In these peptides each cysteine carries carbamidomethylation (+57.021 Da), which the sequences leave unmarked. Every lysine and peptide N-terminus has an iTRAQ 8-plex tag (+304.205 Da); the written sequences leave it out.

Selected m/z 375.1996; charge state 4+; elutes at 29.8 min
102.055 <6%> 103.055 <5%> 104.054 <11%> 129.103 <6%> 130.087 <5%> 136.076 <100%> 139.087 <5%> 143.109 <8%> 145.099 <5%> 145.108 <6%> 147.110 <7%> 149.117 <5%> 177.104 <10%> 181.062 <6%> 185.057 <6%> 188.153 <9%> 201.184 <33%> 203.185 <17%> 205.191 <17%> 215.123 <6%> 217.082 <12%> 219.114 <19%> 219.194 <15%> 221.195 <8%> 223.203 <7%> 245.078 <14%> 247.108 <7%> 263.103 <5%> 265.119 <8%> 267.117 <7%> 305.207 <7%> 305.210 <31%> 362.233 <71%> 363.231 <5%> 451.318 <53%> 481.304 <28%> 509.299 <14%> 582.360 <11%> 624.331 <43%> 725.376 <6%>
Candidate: GFDEYMK
Certainty: 99%
Other contenders: none
Chemical formula: C54[13C]14H104N14[15N]2O19S; Share of listed intensity explained: 62%; Bond coverage: 5 of 6; Precursor neutral mass: 1496.769 Da
Peaks accounted for:
- imm. E, 102.055
- imm. M, 104.054
- imm. Y, 136.076
- int. DE-28, 217.082
- int. DE, 245.078
- int. FD, 263.103
- tag ion, 305.210
- b1, 362.233
- y1, 451.318
- a2, 481.304
- b2, 509.299
- y2, 582.360
- b3, 624.331

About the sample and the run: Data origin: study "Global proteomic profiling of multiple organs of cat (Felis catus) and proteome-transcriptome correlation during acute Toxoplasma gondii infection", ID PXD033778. The sample was taken from Felis catus. Cats were orally infected with Toxoplasma gondii PRU cysts or given PBS, and six organs were harvested on day 7 post-infection. iTRAQ 8-plex proteomics compared infected and control cats in each organ. Sample details: time: 7 days post-infection. Protease for the digest: trypsin. Source instrument: TripleTOF 5600.